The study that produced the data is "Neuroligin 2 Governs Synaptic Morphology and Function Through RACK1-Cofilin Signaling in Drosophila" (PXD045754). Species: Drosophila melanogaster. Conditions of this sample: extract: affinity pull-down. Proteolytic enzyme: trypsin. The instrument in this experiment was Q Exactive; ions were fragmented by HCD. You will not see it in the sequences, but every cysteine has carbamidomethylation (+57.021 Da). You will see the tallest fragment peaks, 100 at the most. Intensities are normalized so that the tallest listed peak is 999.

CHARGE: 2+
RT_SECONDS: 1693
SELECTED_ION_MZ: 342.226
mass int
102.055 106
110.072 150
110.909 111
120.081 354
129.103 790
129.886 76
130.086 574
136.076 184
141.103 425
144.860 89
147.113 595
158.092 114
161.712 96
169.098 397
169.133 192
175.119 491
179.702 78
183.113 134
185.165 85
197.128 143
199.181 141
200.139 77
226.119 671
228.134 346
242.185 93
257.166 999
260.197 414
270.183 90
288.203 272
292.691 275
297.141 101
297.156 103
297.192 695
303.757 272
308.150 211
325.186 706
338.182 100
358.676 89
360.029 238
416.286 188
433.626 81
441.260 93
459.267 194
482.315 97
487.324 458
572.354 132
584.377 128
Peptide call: VPAGVLK (confidence 99%)
Molecular formula: C32H58N8O8
Theoretical neutral mass: 682.4378 Da
Share of listed intensity explained: 51%
Bonds covered: 6 of 6
Organism: Drosophila melanogaster
Precursor neutral mass: 682.437 Da
Identified fragments: y1-H2O (129.103) | b4 (325.186) | a4 (297.192) | internal-PAG (226.119) | y1 (147.113) | y1-NH3 (130.086) | y5 (487.324) | y2 (260.197) | internal-AGV (228.134) | y6(2+) (292.691) | a2 (169.133) | y4 (416.286) | b2 (197.128) | y6 (584.377) | y2-H2O (242.185) | internal-GVL (270.183)